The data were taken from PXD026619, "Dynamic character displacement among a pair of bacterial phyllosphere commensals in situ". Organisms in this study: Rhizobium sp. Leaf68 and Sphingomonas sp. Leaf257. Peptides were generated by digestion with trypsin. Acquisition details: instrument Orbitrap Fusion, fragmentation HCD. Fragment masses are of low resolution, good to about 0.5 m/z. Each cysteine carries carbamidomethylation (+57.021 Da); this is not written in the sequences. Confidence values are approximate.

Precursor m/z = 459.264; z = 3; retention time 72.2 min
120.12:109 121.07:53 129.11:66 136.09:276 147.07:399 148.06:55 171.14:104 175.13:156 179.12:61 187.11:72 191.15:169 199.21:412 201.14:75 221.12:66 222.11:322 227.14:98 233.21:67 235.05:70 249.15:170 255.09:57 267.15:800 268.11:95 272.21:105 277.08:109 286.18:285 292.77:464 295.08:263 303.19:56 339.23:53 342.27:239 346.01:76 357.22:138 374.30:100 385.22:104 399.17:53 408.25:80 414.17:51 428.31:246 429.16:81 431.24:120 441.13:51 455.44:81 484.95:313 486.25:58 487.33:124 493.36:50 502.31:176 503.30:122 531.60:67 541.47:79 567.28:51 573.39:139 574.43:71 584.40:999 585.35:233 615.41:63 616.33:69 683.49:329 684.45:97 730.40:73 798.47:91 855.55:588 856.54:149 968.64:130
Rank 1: MYLIGDVPLKAR
Certainty: secure
Next best: none close
Chemical formula: C63H106N16O16S; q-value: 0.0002; Observed mass: 1374.770 Da; Order not shown by the fragments: M1-Y2, K10-A11
What each peak is:
120.12 109 ?
121.07 53 ?
129.11 66 ?
136.09 276 imm Y
147.07 399 ?
148.06 55 ?
171.14 104 ?
175.13 156 y1
179.12 61 ?
187.11 72 ?
191.15 169 ?
199.21 412 ?
201.14 75 ?
221.12 66 ?
222.11 322 ?
227.14 98 ?
233.21 67 ?
235.05 70 ?
249.15 170 ?
255.09 57 ?
267.15 800 a2
268.11 95 ?
272.21 105 ?
277.08 109 b2-H2O
286.18 285 y8+++
292.77 464 y5++
295.08 263 b2
303.19 56 ?
339.23 53 ?
342.27 239 y6++
346.01 76 ?
357.22 138 y3-NH3
374.30 100 y3
385.22 104 ?
399.17 53 ?
408.25 80 b3
414.17 51 ?
428.31 246 y8++
429.16 81 ?
431.24 120 ?
441.13 51 ?
455.44 81 ?
484.95 313 y9++
486.25 58 ?
487.33 124 y4
493.36 50 ?
502.31 176 ?
503.30 122 ?
531.60 67 ?
541.47 79 y10++
567.28 51 y5-NH3
573.39 139 ?
574.43 71 ?
584.40 999 y5
585.35 233 y5 isotope
615.41 63 ?
616.33 69 ?
683.49 329 y6
684.45 97 y6 isotope
730.40 73 ?
798.47 91 y7
855.55 588 y8
856.54 149 y8 isotope
968.64 130 y9